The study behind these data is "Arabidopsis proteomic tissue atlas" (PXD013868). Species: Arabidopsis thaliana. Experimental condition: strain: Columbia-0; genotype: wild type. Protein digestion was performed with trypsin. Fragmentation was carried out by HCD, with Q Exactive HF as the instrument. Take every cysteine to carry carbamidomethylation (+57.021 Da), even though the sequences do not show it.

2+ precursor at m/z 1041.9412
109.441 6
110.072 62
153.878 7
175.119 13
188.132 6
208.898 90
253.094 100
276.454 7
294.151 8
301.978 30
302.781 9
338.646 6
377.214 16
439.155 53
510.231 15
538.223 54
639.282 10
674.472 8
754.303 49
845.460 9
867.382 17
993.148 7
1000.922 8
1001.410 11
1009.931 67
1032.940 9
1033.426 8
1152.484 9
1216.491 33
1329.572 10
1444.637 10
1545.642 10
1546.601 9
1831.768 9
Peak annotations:
m/z 110.072: imm(H)
m/z 175.119: y1
m/z 253.094: b2
m/z 377.214: y3
m/z 439.155: b4
m/z 510.231: a5
m/z 538.223: b5
m/z 639.282: b6
m/z 754.303: b7
m/z 867.382: b8
m/z 1009.931: precursor-CH4SO 2+
m/z 1032.940: precursor-H2O 2+
m/z 1033.426: precursor-NH3 2+
m/z 1152.484: y9-CH4SO
m/z 1216.491: y9
m/z 1329.572: y10
m/z 1545.642: y12
Peptide candidates: {"HDGEVTDLSM[Oxidation]CQWMTTR": "about even", "HDGEVTDLSMCQWM[Oxidation]TTR": "about even"}
These differ only in where the modification sits.
Neutral mass: 2081.868 Da